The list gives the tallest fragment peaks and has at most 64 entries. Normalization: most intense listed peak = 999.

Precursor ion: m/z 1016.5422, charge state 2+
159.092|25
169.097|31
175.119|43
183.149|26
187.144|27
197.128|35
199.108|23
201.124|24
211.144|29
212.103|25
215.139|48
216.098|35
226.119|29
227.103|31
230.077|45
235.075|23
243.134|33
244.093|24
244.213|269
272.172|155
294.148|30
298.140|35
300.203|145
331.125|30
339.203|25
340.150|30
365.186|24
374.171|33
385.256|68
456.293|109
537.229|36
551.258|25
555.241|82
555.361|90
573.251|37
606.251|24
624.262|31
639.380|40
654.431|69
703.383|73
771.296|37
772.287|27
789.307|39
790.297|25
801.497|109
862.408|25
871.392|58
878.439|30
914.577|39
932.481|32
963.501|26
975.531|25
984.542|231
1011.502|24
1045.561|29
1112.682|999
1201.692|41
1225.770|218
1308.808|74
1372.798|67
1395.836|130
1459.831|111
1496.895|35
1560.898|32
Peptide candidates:
#1 ELDNTSM[Oxidation]LPTLFVVALPR, probability 99%
Formula: C91H150N22O28S
Calculated mass: 2031.0711 Da
Error: -0.6 ppm
Matched intensity: 67%
Bond coverage: 13 of 17
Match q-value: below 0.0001
Protein match: Sulfotransferase (EHI_166030, C4MA42)
Organism: Entamoeba histolytica
Residues whose order the peaks leave open: E1-L2, D3-T5, P9-T10
Explained peaks: {"y10": 1112.682, "parent-CH4SO++": 984.542, "y11": 1225.770, "y2": 272.172, "y13-CH4SO": 1395.836, "y13": 1459.831, "y4": 456.293, "y7": 801.497, "y5": 555.361, "b5-H2O": 555.241, "y12-CH4SO": 1308.808, "y6": 654.431, "y3": 385.256, "y12": 1372.798, "a2": 215.139, "internal DN": 230.077, "y1": 175.119, "b7-H2O": 789.307, "y8": 914.577, "b5": 573.251, "internal NT": 216.098, "b2": 243.134, "internal DNT": 331.125, "b3-H2O": 340.150, "internal LP": 211.144, "internal LP-CO": 183.149, "b7-NH3": 790.297, "internal PT": 199.108, "internal SM[Oxidation]": 235.075}

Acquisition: Species: Entamoeba histolytica HM-1:IMSS. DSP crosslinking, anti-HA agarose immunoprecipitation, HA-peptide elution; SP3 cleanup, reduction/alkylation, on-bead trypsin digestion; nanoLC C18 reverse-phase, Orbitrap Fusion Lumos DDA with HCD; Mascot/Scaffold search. Experimental condition: strain: HM-1:IMSS; material: trophozoites; genotype: empty vector (pEhEx-HA mock); treatment: DSP crosslinking; medium: BIS medium; extract: anti-HA co-immunoprecipitation eluate. The proteins underwent trypsin digestion. The peptides were measured on Orbitrap Fusion Lumos.